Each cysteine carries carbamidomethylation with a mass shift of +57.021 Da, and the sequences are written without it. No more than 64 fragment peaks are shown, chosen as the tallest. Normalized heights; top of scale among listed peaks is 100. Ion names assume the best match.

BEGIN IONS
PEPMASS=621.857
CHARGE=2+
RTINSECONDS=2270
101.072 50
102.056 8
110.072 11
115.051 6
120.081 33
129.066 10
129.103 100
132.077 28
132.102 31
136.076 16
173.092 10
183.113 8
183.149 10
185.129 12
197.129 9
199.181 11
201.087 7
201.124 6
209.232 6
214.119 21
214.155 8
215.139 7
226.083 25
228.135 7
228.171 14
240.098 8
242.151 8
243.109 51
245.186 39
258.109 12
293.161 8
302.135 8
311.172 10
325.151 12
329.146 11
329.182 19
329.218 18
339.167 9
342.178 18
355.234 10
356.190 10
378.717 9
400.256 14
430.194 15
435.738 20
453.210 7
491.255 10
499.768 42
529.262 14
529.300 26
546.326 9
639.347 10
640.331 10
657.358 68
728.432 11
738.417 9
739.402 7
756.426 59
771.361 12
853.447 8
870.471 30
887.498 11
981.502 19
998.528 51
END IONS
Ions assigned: 101.072 = imm(Q) | 102.056 = imm(E) | 132.102 = y1 | 173.092 = int TA | 183.113 = int VT-18 | 201.087 = int AE | 201.124 = int VT | 214.119 = int VN | 214.155 = int QL-28 | 228.135 = int QV | 228.171 = b2 | 240.098 = int EQ-18 | 242.151 = int QL | 243.109 = int NQ | 245.186 = y2 | 258.109 = int EQ | 302.135 = int TAE | 329.146 = int AEQ | 329.182 = b6^2 | 329.218 = b3 | 342.178 = int QVN | 355.234 = y3-18 | 356.190 = int NQL | 378.717 = b7^2 | 400.256 = b4 | 430.194 = int TAEQ | 435.738 = b8^2 | 491.255 = b9-17^2 | 499.768 = b9^2 | 529.300 = b5 | 639.347 = b6-18 | 640.331 = b6-17 | 657.358 = b6 | 728.432 = a7 | 738.417 = b7-18 | 739.402 = b7-17 | 756.426 = b7 | 853.447 = b8-17 | 870.471 = b8 | 981.502 = b9-17 | 998.528 = b9
Putative IDs:
  KVTAEQVNQLL - 99%
Mods: none | Formula: C54H95N15O18 | Calculated monoisotopic mass: 1241.6980 Da | Bond coverage: 9 of 10 | Order not shown by the fragments: K1-V2

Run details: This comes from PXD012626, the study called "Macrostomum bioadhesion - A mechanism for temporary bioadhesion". Material from Macrostomum lignano was analysed. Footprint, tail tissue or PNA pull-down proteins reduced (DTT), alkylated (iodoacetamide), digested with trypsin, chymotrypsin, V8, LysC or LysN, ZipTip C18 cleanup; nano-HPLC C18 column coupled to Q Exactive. Recorded for this sample: strain: DV1; material: tail tissue; extract: deglycosylated. Proteins were digested with Lys-N. Fragment spectra were generated by HCD and measured on Q Exactive.